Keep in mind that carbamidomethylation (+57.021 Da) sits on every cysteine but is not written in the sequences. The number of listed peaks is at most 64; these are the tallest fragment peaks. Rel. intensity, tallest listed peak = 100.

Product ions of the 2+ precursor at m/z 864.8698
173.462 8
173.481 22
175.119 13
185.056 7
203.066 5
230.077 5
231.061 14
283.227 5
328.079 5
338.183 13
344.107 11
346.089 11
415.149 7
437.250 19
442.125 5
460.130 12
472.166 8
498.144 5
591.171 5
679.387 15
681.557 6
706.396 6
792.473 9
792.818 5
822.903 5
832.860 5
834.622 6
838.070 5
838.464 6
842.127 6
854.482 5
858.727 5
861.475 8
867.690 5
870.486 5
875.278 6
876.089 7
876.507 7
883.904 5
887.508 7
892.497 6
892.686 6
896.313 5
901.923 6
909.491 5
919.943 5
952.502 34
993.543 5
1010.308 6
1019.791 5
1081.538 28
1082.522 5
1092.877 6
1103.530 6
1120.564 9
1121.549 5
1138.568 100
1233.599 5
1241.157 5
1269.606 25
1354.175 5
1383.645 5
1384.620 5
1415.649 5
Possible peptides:
1. DDDNMGECLK[+114.0429]VYR 99%
PTMs: a diglycine remnant of ubiquitin on K10 | Monoisotopic mass: 1727.7243 Da | Precursor error: +0.4 ppm | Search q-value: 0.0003 | Observed mass: 1727.725 Da
What each peak is:
y1 +R: 175.12
y2 +Y: 338.18
y3 +V: 437.25
y4 +K[+114.0429]: 679.39
y5 +L: 792.47
y6 +C: 952.50
y7 +E: 1081.54
y8 +G: 1138.57
y9 +M: 1269.61
y10 +N: 1383.65
b2 +DD: 231.06
b3 +D: 346.09
b4 +N: 460.13
b5 +M: 591.17
y8-18: 1120.56
y8-17: 1121.55
b3-18: 328.08
b4-18: 442.13
a2: 203.07
int(DN): 230.08

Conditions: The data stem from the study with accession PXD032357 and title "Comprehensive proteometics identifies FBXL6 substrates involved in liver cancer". In terms of species, the sample is from Mus musculus. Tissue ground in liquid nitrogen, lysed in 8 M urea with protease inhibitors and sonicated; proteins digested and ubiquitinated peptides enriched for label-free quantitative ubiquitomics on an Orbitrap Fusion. The sample: material: liver tissue; health: hepatocellular carcinoma. The proteins had been digested by trypsin. For these measurements the instrument was Orbitrap Fusion and fragmentation was done by HCD.